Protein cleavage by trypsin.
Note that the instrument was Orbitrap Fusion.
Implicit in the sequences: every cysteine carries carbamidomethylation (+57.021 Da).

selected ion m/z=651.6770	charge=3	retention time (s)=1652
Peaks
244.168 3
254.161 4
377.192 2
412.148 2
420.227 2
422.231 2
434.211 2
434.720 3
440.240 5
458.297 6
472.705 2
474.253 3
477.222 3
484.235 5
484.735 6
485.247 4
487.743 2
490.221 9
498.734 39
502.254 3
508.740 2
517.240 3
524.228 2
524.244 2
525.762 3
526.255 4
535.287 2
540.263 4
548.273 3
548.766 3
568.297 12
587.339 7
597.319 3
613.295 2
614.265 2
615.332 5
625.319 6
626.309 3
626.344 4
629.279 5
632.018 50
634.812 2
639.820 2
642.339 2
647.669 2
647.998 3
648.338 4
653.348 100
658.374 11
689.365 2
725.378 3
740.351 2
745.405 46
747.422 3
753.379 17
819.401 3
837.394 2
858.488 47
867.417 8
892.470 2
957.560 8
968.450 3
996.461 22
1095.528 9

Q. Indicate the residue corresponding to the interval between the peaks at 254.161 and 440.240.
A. The observed gap, 186.079, agrees with the residue mass of tryptophan (W), 186.079.

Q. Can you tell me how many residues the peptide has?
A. 17 residues.

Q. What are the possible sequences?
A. {"RPWQGQNEVISAETLPK": 0.99}

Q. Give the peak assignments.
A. 244.168 (y2+), 458.297 (y4+), 587.339 (y5+), 658.374 (y6+), 745.405 (y7+), 858.488 (y8+), 957.560 (y9+), 254.161 (b2+), 440.240 (b3+), 568.297 (b4+), 625.319 (b5+), 753.379 (b6+), 377.192 (b6++), 867.417 (b7+), 434.211 (b7++), 996.461 (b8+), 498.734 (b8++), 1095.528 (b9+), 548.273 (b9++), 535.287 (y10-NH3++), 422.231 (b3-H2O+), 490.221 (b8-NH3++), 639.820 (b11-NH3++), 725.378 (a6+)

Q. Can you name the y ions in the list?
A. y2, y4, y5, y6, y7, y8 and y9.

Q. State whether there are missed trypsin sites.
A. None present.

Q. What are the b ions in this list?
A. b2, b3, b4, b5, b6, b7, b8 and b9.